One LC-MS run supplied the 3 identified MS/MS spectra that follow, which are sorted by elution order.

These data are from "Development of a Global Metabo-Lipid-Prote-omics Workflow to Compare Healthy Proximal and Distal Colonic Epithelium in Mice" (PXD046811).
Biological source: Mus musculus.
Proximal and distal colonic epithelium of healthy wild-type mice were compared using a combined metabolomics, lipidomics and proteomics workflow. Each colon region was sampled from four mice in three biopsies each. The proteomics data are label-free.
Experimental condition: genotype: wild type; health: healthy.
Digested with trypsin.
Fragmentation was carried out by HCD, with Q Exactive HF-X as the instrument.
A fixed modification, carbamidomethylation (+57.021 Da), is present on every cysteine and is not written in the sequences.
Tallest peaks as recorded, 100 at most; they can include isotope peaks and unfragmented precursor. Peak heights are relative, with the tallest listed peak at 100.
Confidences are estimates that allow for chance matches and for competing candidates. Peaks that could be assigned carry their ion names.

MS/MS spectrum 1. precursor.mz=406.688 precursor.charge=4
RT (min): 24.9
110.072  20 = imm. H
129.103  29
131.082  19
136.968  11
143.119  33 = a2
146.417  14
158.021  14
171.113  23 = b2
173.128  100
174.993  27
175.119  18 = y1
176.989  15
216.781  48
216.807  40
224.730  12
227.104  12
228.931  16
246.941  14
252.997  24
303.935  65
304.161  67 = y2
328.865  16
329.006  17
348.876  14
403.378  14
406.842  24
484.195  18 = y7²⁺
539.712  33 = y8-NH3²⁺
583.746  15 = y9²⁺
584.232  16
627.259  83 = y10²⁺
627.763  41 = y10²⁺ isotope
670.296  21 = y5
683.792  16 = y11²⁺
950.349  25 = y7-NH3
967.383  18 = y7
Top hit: VASLSAQCHNHDER
Conf.: almost certain

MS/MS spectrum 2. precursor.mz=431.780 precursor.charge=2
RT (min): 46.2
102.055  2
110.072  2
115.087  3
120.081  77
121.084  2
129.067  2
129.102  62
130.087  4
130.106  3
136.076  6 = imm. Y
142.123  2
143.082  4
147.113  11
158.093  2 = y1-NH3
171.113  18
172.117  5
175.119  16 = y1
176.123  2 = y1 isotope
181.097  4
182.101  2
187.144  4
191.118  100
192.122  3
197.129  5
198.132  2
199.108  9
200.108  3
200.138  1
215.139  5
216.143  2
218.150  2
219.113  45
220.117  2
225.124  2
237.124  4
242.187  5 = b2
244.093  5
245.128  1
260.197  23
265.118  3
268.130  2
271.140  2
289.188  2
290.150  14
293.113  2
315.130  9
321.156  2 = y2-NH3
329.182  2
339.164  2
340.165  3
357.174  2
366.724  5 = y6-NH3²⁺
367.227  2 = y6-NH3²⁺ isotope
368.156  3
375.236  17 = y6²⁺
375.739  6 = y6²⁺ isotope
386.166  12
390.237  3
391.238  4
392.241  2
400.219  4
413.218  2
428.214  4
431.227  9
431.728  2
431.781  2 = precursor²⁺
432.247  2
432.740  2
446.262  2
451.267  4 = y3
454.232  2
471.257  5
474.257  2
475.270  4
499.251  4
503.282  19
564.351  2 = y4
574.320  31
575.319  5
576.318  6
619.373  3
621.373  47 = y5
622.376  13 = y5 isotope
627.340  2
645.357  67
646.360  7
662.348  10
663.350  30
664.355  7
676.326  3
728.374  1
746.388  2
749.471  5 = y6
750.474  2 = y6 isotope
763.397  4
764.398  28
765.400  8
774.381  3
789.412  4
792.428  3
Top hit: IKGILYR
Conf.: highly likely
Likely interfering peptide: AFAAGADIK/2 at m/z 432.24, with y1 147.11, b2 219.11, y2 260.20, b3 290.15, y4 446.26, y5 503.28, y6 574.32, y7 645.36, y8 792.43

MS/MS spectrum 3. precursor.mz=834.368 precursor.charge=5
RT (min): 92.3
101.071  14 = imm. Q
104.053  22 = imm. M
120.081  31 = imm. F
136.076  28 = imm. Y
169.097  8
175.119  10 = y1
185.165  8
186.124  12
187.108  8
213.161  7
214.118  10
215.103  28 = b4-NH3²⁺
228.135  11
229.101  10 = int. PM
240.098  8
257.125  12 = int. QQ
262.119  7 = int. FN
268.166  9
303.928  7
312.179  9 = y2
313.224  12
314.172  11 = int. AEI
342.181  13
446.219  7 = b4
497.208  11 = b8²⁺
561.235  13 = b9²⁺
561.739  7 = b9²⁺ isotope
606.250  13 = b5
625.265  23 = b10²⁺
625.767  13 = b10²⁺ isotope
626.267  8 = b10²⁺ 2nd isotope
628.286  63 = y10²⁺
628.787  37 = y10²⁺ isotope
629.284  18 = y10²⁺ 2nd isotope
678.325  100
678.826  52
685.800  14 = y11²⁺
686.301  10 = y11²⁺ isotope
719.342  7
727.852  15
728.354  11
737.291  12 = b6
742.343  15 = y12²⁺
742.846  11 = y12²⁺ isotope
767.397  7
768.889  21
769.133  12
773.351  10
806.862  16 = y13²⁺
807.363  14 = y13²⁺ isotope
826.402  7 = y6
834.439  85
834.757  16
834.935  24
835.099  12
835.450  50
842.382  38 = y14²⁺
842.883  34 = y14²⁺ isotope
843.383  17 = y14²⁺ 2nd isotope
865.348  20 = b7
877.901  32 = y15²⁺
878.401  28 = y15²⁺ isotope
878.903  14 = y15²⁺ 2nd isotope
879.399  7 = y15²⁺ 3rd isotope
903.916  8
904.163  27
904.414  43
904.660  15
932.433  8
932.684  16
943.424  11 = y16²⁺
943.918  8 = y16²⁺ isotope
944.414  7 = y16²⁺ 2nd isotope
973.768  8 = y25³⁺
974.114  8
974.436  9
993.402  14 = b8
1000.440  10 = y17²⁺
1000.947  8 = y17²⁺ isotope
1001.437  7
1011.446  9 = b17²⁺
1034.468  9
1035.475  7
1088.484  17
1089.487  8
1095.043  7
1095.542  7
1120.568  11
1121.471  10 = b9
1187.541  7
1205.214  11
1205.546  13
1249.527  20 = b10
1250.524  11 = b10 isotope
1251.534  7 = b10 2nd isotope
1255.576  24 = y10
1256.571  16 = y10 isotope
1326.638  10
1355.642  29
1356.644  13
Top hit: RGTMCMQQQQPMLSTQDFNMAAEIDPMNSDVYHHR
Conf.: almost certain